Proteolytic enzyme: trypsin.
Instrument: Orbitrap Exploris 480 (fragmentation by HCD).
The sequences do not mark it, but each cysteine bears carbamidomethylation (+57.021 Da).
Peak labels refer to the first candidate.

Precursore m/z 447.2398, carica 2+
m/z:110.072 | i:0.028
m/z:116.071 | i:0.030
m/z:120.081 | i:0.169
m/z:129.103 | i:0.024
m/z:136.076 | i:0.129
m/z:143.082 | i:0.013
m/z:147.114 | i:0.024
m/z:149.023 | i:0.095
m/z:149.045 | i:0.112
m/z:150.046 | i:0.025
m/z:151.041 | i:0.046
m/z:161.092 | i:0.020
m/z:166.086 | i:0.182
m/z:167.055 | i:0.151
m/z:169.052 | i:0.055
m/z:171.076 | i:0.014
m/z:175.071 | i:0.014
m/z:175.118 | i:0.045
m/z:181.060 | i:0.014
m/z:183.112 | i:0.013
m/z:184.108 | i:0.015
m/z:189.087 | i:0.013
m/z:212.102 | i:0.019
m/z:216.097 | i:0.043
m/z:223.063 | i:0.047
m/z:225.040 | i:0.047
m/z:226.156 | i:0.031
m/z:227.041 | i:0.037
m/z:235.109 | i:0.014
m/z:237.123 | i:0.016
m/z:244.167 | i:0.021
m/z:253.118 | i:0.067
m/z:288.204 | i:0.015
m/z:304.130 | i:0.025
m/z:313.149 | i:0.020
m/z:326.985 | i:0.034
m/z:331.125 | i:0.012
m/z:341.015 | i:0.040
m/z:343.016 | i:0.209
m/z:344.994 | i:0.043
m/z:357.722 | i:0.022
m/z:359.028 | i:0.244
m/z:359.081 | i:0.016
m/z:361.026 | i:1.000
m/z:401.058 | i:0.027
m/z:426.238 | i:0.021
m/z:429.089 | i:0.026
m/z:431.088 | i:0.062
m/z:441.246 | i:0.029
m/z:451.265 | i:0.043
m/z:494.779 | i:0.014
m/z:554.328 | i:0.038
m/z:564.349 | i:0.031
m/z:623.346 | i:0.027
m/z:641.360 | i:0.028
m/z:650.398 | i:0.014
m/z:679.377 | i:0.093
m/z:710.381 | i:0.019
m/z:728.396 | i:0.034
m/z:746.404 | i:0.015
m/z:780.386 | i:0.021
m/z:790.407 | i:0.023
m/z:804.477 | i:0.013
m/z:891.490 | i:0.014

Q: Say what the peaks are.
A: 166.086 [y1], 253.118 [y2], 226.156 [b2], 441.246 [b4], 554.328 [b5], 641.360 [b6], 728.396 [b7], 235.109 [y2-H2O], 623.346 [b6-H2O], 710.381 [b7-H2O], 120.081 [imm. F]

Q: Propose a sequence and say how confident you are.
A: KPSQLSSF
Conf.: 0.98

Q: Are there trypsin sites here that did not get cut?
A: The peptide contains none.